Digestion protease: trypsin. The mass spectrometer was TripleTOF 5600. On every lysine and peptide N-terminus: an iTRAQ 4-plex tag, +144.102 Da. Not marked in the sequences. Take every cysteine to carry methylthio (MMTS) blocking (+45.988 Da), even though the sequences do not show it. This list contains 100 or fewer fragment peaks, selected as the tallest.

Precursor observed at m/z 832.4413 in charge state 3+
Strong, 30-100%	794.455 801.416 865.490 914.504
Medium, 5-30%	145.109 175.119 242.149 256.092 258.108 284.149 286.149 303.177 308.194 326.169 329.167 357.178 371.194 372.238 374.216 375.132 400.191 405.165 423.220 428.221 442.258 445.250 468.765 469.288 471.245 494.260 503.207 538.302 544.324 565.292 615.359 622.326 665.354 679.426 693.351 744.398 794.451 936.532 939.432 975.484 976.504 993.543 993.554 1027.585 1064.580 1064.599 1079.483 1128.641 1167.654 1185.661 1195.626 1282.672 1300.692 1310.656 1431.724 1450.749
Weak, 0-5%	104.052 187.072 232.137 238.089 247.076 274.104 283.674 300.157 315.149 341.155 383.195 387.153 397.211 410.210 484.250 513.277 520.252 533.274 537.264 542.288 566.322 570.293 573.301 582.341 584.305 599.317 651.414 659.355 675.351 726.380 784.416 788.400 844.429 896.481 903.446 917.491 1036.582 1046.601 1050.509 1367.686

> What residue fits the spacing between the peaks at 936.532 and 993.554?
Subtraction gives 57.022, which matches the residue mass of glycine (G) (57.021).

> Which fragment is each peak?
104.052 = immonium M | 145.109 = intact tag | 175.119 = y1 | 187.072 = int. DA | 232.137 = y2 | 242.149 = int. AVA | 247.076 = int. MD | 256.092 = int. DGT-H2O | 258.108 = int. DAA | 274.104 = int. DGT | 286.149 = y3-NH3 | 300.157 = int. LDA | 303.177 = y3 | 308.194 = int. PPL | 326.169 = int. PLD | 357.178 = int. GEAV | 371.194 = int. LDAA | 372.238 = b2 | 374.216 = y4 | 375.132 = int. GAMD | 397.211 = int. PLDA | 428.221 = y5-NH3 | 445.250 = y5 | 469.288 = b3 | 494.260 = int. PPLDA | 544.324 = y6 | 615.359 = y7 | 679.426 = b5 | 726.380 = y8-H2O | 744.398 = y8 | 794.451 = b6 | 801.416 = y9 | 865.490 = b7 | 896.481 = y10-H2O | 914.504 = y10 | 936.532 = b8 | 976.504 = b9-NH3 | 993.554 = b9 | 1027.585 = y11 | 1064.580 = b10 | 1128.641 = y12 | 1167.654 = y13-H2O | 1185.661 = y13 | 1195.626 = b11 | 1282.672 = y14-H2O | 1300.692 = y14 | 1310.656 = b12 | 1367.686 = b13 | 1431.724 = y15

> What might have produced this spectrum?
INPPLDAAGAMDGTLLGEAVAAAGR
Certainty: almost certain, 99%

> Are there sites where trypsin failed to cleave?
The peptide contains none.

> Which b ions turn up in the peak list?
b2, b3, b5, b6, b7, b8, b9, b10, b11, b12 and b13.